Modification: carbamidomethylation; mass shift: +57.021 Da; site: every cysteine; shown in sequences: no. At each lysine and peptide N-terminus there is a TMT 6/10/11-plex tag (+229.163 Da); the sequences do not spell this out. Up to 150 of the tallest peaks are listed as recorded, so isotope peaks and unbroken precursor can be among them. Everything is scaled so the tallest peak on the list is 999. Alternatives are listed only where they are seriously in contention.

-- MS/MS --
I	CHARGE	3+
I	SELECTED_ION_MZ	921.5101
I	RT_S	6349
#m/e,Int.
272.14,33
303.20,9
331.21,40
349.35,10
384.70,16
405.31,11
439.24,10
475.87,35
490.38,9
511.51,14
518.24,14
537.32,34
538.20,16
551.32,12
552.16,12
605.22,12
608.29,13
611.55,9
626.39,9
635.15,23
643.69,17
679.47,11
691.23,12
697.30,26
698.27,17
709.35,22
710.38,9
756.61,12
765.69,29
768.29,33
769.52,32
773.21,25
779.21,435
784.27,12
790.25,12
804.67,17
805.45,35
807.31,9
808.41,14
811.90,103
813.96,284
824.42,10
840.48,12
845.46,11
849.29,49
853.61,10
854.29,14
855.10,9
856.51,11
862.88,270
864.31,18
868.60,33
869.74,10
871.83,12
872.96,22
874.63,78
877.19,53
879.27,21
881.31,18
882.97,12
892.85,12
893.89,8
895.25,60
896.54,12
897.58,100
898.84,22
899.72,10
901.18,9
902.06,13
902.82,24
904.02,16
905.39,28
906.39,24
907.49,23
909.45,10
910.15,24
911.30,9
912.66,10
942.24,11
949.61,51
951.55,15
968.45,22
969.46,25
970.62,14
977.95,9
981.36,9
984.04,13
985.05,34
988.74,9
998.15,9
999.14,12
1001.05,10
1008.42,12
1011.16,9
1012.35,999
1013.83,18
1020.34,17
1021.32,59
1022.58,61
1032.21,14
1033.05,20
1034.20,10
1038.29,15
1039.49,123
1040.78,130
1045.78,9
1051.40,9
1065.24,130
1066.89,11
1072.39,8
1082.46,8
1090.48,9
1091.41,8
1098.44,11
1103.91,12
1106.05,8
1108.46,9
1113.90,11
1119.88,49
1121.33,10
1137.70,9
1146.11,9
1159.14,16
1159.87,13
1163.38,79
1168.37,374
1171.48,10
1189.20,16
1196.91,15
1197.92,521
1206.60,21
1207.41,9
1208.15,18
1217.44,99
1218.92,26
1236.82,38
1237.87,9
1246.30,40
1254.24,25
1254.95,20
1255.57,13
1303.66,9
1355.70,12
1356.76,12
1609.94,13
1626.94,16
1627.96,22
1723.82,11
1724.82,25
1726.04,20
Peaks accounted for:
272.14: y2
635.15: y5
905.39: y8
1206.60: y11
862.88: y16++
897.58: y17++
1168.37: y23++
811.90: y24+++
331.21: b1
697.30: b5
768.29: b6
968.45: b8
1039.49: b9
872.96: b16++
537.32: y5-H3PO4
849.29: y17-H3PO4++
779.21: b14++ or y23+++
1207.41: y11 isotope
Sequence: TPPTAALSAPPPLISTLGGRPVS[Phospho]PR
P(correct): 0.98
Not ruled out: none in contention
Formula: C118[13C]4H206N32[15N]O37P; Monoisotopic mass: 2761.5095 Da; Error: -0.4 ppm; Bond coverage: 11 of 24; Protein's organism: Homo sapiens; Precursor neutral mass: 2761.508 Da; Residues the ladder does not order: P3-A5, L7-S8, P10-I14, S15-T16, G18-R20, P21-S23, P24-R25

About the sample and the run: Organism: Homo sapiens. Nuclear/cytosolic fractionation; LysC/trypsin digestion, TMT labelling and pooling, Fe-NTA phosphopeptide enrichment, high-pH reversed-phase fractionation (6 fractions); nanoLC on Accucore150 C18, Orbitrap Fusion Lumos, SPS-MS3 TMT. Sample details: strain: HEK293T; material: cells; extract: phosphopeptide enrichment (Fe-NTA); fraction: 1. The enzyme used for digestion was trypsin. Spectra were recorded on Orbitrap Fusion Lumos using CID fragmentation. MS2 resolution: low (0.5 m/z tolerance).